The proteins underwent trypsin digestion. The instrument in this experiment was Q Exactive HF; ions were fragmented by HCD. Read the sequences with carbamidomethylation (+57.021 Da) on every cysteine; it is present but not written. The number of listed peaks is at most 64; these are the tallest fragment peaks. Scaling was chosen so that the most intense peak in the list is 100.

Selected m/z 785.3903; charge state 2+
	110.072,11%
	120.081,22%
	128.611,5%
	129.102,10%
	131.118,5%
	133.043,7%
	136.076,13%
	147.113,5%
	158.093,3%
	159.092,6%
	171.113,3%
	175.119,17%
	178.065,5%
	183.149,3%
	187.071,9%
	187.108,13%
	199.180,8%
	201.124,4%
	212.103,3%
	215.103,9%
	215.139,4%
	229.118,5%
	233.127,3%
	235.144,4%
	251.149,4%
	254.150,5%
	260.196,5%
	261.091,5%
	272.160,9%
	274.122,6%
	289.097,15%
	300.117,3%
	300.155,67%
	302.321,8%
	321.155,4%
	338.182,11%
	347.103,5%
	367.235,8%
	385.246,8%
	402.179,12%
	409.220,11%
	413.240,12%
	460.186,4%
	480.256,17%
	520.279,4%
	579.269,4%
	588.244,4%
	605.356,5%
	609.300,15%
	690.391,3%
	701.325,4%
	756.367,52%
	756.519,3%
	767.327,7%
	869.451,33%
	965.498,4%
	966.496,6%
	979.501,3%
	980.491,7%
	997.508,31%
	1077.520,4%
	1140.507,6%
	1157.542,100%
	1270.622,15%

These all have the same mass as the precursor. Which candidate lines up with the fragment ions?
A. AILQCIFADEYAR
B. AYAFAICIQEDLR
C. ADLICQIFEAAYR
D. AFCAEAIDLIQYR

C fits best.

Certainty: confident
Peak labels: y9 at 1157.542, b3 at 300.155, y6 at 756.367, y7 at 869.451, y8 at 997.508, imm(F) at 120.081, y4 at 480.256, y1 at 175.119, y5 at 609.300, y10 at 1270.622, int. CQ at 289.097, imm(Y) at 136.076, b4 at 413.240, int. ICQ at 402.179, y3 at 409.220, y2 at 338.182, b2 at 187.071, a3 at 272.160, a4 at 385.246, imm(C(cam)) at 133.043, y8-NH3 at 980.491, int. IC at 274.122, y9-NH3 at 1140.507, int. DL at 229.118, y9++ at 579.269, b6 at 701.325, y2-NH3 at 321.155, int. DL-CO at 201.124, y8-H2O at 979.501, y1-NH3 at 158.093